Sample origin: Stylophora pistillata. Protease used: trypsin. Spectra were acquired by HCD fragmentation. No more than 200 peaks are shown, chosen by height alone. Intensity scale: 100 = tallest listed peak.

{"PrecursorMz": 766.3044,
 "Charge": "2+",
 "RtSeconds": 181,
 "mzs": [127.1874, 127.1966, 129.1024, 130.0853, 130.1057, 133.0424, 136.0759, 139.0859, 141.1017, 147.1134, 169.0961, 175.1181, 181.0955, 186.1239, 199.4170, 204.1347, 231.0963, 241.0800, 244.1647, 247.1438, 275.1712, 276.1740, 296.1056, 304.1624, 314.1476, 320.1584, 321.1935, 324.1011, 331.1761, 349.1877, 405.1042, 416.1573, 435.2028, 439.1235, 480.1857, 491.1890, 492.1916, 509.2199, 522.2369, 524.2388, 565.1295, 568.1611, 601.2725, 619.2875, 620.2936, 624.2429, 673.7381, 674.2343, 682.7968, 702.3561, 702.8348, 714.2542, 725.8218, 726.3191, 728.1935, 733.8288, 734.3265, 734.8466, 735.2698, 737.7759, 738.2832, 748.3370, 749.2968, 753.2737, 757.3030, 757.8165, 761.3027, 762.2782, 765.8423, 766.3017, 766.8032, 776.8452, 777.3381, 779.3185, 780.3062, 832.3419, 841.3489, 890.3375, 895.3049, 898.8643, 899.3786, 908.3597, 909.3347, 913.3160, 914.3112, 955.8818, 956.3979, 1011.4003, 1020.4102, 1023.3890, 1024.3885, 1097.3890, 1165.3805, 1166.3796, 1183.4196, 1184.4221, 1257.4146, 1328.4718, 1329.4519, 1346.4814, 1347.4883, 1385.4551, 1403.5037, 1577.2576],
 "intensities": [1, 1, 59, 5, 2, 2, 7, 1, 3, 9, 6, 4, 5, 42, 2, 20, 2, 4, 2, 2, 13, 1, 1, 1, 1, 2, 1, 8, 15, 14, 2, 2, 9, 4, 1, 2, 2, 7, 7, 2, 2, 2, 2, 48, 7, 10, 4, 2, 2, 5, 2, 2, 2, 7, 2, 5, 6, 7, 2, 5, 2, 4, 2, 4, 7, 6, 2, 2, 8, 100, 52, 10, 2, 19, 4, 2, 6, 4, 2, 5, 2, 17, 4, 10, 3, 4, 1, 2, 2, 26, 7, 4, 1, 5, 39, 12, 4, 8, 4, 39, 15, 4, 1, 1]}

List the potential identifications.
GKYC[Carbamidomethyl]DEC[Carbamidomethyl]PSC[Carbamidomethyl]AGK (confidence 99%)

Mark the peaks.
y1-H2O+ at 129.1024 | y1-NH3+ at 130.0853 | y1-H2O+ M+1 at 130.1057 | immonium C(cam) at 133.0424 | immonium Y at 136.0759 | y1+ at 147.1134 | b2-NH3+ at 169.0961 | b2+ at 186.1239 | y2+ at 204.1347 | y3+ at 275.1712 | y3+ M+1 at 276.1740 | internal-YC[Carbamidomethyl]-CO at 296.1056 | a3+ at 321.1935 | internal-YC[Carbamidomethyl] at 324.1011 | b3-H2O+ at 331.1761 | b3+ at 349.1877 | internal-PSC[Carbamidomethyl]A at 416.1573 | y4+ at 435.2028 | b4+ at 509.2199 | y5+ at 522.2369 | y6-H2O+ at 601.2725 | y6+ at 619.2875 | y6+ M+1 at 620.2936 | b5+ at 624.2429 | y11++ at 673.7381 | y11++ M+1 at 674.2343 | b6-H2O+ at 735.2698 | precursor-H2O++ at 757.3030 | y7-H2O+ at 761.3027 | precursor++ at 766.3017 | precursor++ M+1 at 766.8032 | y7+ at 779.3185 | b7-H2O+ at 895.3049 | y8+ at 908.3597 | b7+ at 913.3160 | b7+ M+1 at 914.3112 | y9+ at 1023.3890 | y9+ M+1 at 1024.3885 | y10+ at 1183.4196 | y10+ M+1 at 1184.4221 | b11+ at 1328.4718 | y11-NH3+ at 1329.4519 | y11+ at 1346.4814 | y11+ M+1 at 1347.4883

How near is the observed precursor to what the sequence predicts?
Taking 766.3023 as the calculated m/z, the error equals +2.7 ppm.